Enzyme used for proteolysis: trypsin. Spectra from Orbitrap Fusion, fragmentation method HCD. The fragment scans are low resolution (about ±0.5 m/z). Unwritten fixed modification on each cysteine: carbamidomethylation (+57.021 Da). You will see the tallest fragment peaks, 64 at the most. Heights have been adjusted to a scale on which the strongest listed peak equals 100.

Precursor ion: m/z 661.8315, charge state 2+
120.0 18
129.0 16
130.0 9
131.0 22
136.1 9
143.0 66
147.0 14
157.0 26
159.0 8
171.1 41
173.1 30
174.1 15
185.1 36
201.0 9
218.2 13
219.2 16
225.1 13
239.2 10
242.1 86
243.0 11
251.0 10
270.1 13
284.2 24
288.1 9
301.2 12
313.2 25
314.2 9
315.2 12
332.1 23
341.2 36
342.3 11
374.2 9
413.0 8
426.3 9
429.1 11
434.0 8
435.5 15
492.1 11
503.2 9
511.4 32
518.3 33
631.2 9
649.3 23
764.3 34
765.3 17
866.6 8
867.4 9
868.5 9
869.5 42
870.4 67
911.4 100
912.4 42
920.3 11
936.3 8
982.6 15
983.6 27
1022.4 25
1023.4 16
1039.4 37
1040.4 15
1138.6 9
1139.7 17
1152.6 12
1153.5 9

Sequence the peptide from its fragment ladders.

The precursor appears at m/z 661.8315 with charge 2+; its neutral mass is 1321.648 Da.

Beginning at water plus a proton (19.018), read the y ions from the C-terminus:
y1 147.0: +128.0 = K/Q
y2 218.2: +71.2 = A
y3 332.1: +113.9 = N
y4 518.3: +186.2 = W
y5 649.3: +131.0 = M
y6 764.3: +115.0 = D
y7 911.4: +147.1 = F
y8 1039.4: +128.0 = K/Q
y9 1152.6: +113.2 = L/I
Remainder from the last y ion to MH+: 170.1 = possibly A + V, or G + L/I

From the N-terminus, the b series, with one proton (1.007) as its origin:
b2 171.1: +170.1 = possibly A + V, or G + L/I
b3 284.2: +113.1 = L/I

These singly charged ions give only part of the sequence: [170.1 Da]L(K/Q)FDMWNA(K/Q). L = Leu or Ile.

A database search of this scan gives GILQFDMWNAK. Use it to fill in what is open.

The gap of 170.1 is GI, calculated 170.106.
Whole peptide: calculated 1321.649 Da, measured 1321.648.

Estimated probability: 99%
Fragment annotation: 147.0 [y1], 218.2 [y2], 332.1 [y3], 518.3 [y4], 649.3 [y5], 764.3 [y6], 911.4 [y7], 1039.4 [y8], 1152.6 [y9], 171.1 [b2], 284.2 [b3], 129.0 [y1-H2O], 1022.4 [y8-NH3], 143.0 [a2], 120.0 [imm. F], 159.0 [imm. W], 765.3 [y6 M+1], 912.4 [y7 M+1], 1023.4 [y8-NH3 M+1], 1040.4 [y8 M+1], 1153.5 [y9 M+1]